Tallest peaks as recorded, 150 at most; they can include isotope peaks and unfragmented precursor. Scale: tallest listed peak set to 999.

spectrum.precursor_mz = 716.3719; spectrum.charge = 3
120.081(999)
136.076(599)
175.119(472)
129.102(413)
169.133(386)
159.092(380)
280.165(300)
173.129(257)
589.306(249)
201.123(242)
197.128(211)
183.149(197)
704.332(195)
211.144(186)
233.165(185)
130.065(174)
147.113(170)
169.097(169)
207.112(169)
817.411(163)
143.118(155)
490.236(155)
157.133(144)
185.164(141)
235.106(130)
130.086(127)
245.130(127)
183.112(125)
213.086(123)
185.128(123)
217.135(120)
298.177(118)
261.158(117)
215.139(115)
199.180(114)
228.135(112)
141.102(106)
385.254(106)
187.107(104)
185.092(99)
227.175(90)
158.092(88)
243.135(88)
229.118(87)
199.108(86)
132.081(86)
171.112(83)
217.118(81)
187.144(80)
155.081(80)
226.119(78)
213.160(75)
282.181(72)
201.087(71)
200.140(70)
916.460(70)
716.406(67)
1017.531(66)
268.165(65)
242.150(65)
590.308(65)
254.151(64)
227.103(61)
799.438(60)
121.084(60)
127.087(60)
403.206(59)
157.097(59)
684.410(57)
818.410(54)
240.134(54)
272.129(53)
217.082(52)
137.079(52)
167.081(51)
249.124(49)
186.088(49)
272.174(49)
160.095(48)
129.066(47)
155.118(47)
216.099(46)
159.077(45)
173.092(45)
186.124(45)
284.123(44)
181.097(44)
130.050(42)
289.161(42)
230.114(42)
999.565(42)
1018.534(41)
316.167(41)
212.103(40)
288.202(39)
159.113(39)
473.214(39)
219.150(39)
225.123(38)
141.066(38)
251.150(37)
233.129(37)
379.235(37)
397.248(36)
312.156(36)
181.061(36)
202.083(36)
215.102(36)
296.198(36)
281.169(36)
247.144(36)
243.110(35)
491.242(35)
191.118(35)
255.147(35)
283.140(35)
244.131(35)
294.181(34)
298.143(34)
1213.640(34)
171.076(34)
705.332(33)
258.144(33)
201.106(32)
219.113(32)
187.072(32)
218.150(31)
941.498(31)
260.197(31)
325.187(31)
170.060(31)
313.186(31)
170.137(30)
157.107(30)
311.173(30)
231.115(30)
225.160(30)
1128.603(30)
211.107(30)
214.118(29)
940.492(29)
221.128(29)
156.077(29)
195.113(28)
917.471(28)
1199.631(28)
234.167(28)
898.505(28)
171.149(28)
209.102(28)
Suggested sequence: IFTDDGVSVPVTVLDVSNNR - good
Modified residues: none; Molecular formula: C93H151N25O33; Theoretical neutral mass: 2146.0906 Da; Explained intensity: 28%; From protein: Large ribosomal subunit protein uL3 (rplC, A0A084Y6J1); Position in protein: 4-23
Peak annotations: 120.081 Imm-F | 121.084 Imm-F+i | 157.107 y1-H2O | 158.092 y1-NH3 | 175.119 y1 | 226.119 internal GVS-H2O | 233.165 a2 | 234.167 a2+i | 244.131 internal GVS | 261.158 b2 | 280.165 internal PVT-H2O | 281.169 internal PVT-H2O+i | 289.161 y2 | 296.198 internal VPV | 298.177 internal PVT | 403.206 y3 | 473.214 y4-NH3 | 490.236 y4 | 491.242 y4+i | 589.306 y5 | 590.308 y5+i | 704.332 y6 | 705.332 y6+i | 817.411 y7 | 818.410 y7+i | 1017.531 y9 | 1018.534 y9+i | 1213.640 y11

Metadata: Protease: trypsin. The measurements used Q Exactive Plus as the mass spectrometer and HCD for fragmentation.